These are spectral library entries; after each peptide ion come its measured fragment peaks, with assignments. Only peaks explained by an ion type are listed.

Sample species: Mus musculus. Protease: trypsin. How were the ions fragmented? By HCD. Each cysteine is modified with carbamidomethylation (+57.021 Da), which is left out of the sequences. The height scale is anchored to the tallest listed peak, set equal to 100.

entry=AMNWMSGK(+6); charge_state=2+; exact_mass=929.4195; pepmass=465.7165
175.090|100% a2
297.186|67% y3
135.122|52% y1-18
728.348|51% y6
428.226|47% y4
159.092|33% immonium W
301.129|31% internal-NW
614.305|30% y5
153.133|27% y1
104.053|26% immonium M
203.085|26% b2
273.134|24% internal-NW-28
210.154|21% y2
432.169|18% internal-MNW
711.322|18% y6-17
136.106|17% y1-17
246.090|9% internal-MN
Estimated probability: 99%

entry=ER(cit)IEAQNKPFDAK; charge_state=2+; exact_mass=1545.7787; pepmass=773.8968
577.299|100% y5
218.150|94% y2
269.125|77% b2-18
270.109|46% b2-17
129.103|43% y1-18
1018.533|40% y9
1147.576|38% y10
287.135|37% b2
1260.660|33% y11
147.113|31% y1
819.438|28% y7
243.134|26% internal-IE
765.387|26% precursor-17^2
630.834|26% y11^2
705.393|21% y6
333.177|18% y3
382.209|18% b3-18
383.192|16% b3-17
930.467|15% y8-17
431.194|15% internal-PFDA
130.087|15% y1-17
360.156|14% internal-PFD
400.220|14% b3
243.146|13% internal-NK
574.291|13% y10^2
509.770|12% y9^2
Estimated probability: 90%

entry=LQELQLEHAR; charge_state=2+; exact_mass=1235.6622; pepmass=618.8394
995.527|100% y8
242.150|95% b2
866.484|51% y7
371.192|48% b3
753.400|47% y6
625.341|43% y5
383.215|39% y3
110.072|37% immonium H
225.123|34% b2-17
512.257|33% y4
175.119|30% y1
553.784|25% y9-17^2
553.291|23% y9-18^2
246.156|22% y2
102.055|16% immonium E
258.108|15% internal-QE
101.071|15% immonium Q
562.297|11% y9^2
Estimated probability: 99%

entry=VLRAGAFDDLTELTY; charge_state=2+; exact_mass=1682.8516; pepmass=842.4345
1288.654|100% b12
945.479|88% b9
283.129|79% y2
215.139|47% internal-LT
571.304|44% b11-18^2
182.081|42% y1
1058.564|41% b10
830.451|31% b8
120.081|31% immonium F
231.097|28% internal-TE
1141.600|26% b11-18
102.055|25% immonium E
136.076|25% immonium Y
1401.746|22% b13
1159.609|22% b11
1260.658|20% a12
473.242|19% b9^2
580.306|19% b11^2
326.171|19% internal-LTE-18
344.182|16% internal-LTE
715.425|15% b7
187.144|15% internal-LT-28
635.824|14% b12-18^2
243.133|12% internal-EL
378.202|12% y3-18
213.087|11% internal-TE-18
1373.733|11% a13
265.118|10% y2-18
1131.615|10% a11
Estimated probability: 99%

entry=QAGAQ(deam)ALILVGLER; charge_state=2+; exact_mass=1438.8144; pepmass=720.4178
799.505|100% y7
711.411|98% precursor-18^2
686.419|95% y6
983.623|92% y9
912.588|78% y8
474.268|77% y4
311.135|72% b4-17
1240.730|72% y12
175.119|64% y1
511.214|49% b6-17
573.336|49% y5
172.108|48% a2
1112.670|48% y10
200.103|46% b2
440.177|43% b5-17
310.151|32% b4-18
182.092|31% b2-18
101.071|28% a1
439.195|28% b5-18
510.231|26% b6-18
Estimated probability: 99%